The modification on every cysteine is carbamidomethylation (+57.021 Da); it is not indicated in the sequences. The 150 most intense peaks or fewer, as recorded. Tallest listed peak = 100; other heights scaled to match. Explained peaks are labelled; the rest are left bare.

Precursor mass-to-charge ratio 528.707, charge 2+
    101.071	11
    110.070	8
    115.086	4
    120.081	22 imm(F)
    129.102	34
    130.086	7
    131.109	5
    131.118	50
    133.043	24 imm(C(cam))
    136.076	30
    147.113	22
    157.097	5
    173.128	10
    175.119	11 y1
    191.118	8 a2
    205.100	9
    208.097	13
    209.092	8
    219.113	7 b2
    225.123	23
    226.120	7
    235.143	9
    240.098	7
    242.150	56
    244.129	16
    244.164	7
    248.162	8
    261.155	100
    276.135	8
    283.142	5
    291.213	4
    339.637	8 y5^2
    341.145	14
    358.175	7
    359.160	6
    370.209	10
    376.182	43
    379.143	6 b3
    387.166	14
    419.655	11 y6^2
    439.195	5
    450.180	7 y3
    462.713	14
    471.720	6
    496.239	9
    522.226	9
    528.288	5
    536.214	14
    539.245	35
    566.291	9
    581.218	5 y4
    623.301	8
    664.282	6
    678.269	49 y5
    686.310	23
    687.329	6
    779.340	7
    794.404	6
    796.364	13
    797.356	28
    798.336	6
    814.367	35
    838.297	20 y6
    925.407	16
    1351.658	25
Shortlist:
1. FACPMCDR, confident
Molecular formula: C42H65N13O13S3; Theoretical neutral mass: 1055.3987 Da; Matched intensity: 17%; Bonds covered: 5 of 7; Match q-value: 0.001; Measured neutral mass: 1055.399 Da

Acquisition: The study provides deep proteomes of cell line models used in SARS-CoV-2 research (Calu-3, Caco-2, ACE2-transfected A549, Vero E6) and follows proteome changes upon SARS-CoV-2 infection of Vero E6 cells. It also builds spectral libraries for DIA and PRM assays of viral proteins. Sample details: material: cells. Protease for the digest: trypsin. Data acquired on Orbitrap Fusion Lumos.